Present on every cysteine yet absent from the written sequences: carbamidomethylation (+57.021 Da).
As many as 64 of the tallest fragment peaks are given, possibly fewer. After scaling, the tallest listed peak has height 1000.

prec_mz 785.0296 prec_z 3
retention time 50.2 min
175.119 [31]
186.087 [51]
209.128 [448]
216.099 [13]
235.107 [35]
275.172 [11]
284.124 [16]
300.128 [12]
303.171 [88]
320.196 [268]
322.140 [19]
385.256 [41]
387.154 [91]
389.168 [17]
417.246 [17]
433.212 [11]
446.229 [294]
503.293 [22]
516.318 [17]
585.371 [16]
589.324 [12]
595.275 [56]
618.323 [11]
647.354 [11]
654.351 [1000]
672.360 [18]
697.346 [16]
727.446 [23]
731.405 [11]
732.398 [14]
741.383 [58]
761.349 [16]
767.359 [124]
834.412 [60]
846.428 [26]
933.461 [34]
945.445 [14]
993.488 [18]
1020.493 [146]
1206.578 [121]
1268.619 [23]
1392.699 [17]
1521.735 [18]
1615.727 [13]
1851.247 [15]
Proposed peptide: ANNTDM[+15.9949]GLGASVWSSDLDKAER
Est. probability: 99%
Not ruled out: none close
Elemental formula: C96H153N29O38S
Calculated monoisotopic mass: 2352.0652 Da
Explained intensity: 16%
Backbone bonds with an ion: 12 of 21
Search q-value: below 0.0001
Protein match: aldehyde dehydrogenase (NAD(+)) (SMACR_07270, A0A8S8ZUA3)
Taxon: Sordaria macrospora
Assignments: 175.119 (y1 +R); 503.293 (y4 +KAE); 618.323 (y5 +D); 731.405 (y6 +L); 846.428 (y7 +D); 933.461 (y8 +S); 1020.493 (y9 +S); 1206.578 (y10 +W); 1392.699 (y12 +SV); 761.349 (y21+++); 186.087 (b2 +AN); 300.128 (b3 +N); 595.275 (y10-NH3++)

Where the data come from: Taxon: Sordaria macrospora. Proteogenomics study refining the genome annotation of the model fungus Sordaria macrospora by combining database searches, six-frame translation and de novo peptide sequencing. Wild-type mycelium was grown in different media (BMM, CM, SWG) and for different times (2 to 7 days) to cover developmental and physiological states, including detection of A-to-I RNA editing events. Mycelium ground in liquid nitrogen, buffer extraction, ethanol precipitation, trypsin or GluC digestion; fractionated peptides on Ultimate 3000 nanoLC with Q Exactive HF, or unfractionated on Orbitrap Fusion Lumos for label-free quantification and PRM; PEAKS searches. Recorded for this sample: strain: R19027 (wild type); genotype: wild type; genome: PRJNA391581; material: mycelium; time: 7 days; medium: BMM liquid medium; method: trypsin digestion, pH 8. The enzyme used for digestion was trypsin.